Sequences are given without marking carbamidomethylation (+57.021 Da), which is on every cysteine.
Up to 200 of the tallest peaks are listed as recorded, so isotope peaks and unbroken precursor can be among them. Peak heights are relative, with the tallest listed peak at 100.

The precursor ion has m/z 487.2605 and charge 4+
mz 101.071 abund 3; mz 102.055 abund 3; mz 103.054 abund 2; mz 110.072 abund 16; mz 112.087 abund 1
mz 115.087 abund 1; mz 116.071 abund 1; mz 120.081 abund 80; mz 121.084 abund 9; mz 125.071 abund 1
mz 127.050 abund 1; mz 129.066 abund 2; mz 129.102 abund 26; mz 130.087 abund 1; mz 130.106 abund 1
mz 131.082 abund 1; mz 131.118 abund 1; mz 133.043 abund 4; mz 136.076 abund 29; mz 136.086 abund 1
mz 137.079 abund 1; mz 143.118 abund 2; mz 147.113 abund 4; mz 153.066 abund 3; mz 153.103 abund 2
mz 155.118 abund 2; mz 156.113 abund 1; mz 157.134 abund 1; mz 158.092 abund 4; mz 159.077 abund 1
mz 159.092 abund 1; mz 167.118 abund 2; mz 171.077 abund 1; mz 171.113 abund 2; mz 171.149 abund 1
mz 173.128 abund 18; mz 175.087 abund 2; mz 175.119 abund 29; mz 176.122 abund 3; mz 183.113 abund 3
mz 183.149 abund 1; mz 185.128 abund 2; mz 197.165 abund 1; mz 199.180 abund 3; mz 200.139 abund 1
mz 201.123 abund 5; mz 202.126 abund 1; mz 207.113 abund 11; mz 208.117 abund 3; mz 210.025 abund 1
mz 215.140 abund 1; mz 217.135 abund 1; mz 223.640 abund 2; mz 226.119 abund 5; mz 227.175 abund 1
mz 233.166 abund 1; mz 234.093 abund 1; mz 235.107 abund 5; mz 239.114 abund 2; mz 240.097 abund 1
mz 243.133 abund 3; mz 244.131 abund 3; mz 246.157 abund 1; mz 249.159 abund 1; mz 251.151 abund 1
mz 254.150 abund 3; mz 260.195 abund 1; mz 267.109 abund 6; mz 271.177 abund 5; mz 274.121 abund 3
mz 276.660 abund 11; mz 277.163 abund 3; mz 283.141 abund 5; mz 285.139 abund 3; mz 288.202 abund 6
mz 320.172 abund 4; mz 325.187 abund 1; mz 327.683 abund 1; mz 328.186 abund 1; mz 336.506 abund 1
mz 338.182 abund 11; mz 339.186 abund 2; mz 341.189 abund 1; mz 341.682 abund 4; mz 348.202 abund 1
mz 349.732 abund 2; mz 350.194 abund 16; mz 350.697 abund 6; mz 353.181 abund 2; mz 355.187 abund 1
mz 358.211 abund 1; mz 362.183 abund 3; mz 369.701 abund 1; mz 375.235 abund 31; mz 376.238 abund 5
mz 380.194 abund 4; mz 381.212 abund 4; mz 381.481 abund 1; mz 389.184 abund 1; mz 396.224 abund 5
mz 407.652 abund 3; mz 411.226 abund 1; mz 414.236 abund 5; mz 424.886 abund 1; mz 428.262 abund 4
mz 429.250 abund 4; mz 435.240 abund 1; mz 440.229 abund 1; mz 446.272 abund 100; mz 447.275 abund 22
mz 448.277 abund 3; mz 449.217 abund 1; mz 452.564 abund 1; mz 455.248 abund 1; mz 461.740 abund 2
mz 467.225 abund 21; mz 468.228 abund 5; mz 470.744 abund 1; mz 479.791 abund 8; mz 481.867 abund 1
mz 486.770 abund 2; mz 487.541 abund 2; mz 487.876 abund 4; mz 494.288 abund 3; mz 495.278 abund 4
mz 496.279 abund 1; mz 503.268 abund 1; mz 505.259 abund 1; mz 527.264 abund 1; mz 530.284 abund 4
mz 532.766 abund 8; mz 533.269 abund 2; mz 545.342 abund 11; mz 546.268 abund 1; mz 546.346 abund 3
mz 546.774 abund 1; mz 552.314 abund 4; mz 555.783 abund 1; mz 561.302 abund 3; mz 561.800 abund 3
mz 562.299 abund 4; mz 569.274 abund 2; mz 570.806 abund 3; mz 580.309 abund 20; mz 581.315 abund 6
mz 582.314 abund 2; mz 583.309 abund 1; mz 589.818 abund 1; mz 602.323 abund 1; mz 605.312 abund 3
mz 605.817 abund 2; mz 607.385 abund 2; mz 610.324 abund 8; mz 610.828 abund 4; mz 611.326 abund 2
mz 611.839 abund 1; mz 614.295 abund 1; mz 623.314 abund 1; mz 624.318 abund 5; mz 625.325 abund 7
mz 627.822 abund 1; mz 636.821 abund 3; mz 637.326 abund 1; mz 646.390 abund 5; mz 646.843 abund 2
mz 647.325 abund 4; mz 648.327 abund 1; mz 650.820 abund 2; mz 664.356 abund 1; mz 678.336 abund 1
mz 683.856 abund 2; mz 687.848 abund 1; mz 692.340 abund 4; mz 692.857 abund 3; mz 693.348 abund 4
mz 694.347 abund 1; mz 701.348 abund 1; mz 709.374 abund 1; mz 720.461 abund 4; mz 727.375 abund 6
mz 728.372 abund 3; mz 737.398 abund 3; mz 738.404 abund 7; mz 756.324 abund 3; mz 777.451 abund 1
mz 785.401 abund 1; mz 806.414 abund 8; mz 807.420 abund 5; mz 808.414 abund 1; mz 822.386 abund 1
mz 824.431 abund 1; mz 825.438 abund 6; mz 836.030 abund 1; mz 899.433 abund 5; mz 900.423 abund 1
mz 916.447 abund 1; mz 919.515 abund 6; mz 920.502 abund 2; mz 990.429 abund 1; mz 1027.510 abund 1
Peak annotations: y1 175.119; y2 288.202; y3 375.235; y4 446.272; y4²⁺ 223.640; y5 545.342; y6 646.390; y7 806.414; y8 919.515; y11²⁺ 610.324; y12²⁺ 683.856; b2 201.123; b3 338.182; b4 467.225; b5 580.309; b6 727.375; b8 899.433; b9 1027.510; b10²⁺ 570.806; b11²⁺ 650.820; b12²⁺ 701.348; y1-NH3 158.092; y2-NH3 271.177; y3-NH3 358.211; y4-H2O 428.262; y4-NH3 429.250; b2-H2O 183.113; b3-H2O 320.172; b4-H2O 449.217; b5-H2O 562.299; b6-H2O 709.374; b6-H2O²⁺ 355.187; b9-H2O²⁺ 505.259; b10-H2O²⁺ 561.800; b12-H2O²⁺ 692.340; a2 173.128; a5 552.314; AS-CO internal 131.082; VA-CO internal 143.118; AS internal 159.077; VA internal 171.113; EL-CO internal 215.140; HE-CO internal 239.114; EL internal 243.133; DK internal 244.131; LH internal 251.151; HE internal 267.109; LC internal 274.121; LHE-H2O internal 362.183; LHE internal 380.194; GDKL internal 414.236; KLCT internal 503.268; HELF internal 527.264; imm E 102.055; imm H 110.072; imm R-NH3 112.087; imm F 120.081; imm C(cam) 133.043; imm F iso1 121.084; y1 iso1 176.122; b2 iso1 202.126; b3 iso1 339.186; y3 iso1 376.238; y4 iso1 447.275; y4 iso2 448.277; b4 iso1 468.228; y5 iso1 546.346; b5 iso1 581.315; b5 iso2 582.314; y11²⁺ iso1 610.828; y11²⁺ iso2 611.326; b6 iso1 728.372; y7 iso1 807.420
Top candidate: SLHELFGDKLCTVASLR, confident, 99%
Precursor error: +1.9 ppm; Matched intensity: 61%; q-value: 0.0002; Source protein: Albumin (ALB, A0ABI7XGQ1); Location: 89-105; Order not shown by the fragments: S1-L2, G7-D8

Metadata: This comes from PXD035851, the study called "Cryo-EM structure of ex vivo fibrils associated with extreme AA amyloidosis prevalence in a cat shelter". Sampled organism(s): Felis catus. AA amyloid fibrils were extracted post-mortem from the kidney of a domestic short hair cat that died of renal failure in a shelter with high AA amyloidosis prevalence. The fibril extract was analysed by cryo-EM for structure and by LC-MS/MS to identify the fibril protein (serum amyloid A). There is a single proteomics run and no comparison groups. Protein digestion was performed with trypsin. How were the spectra acquired? On Q Exactive, using HCD.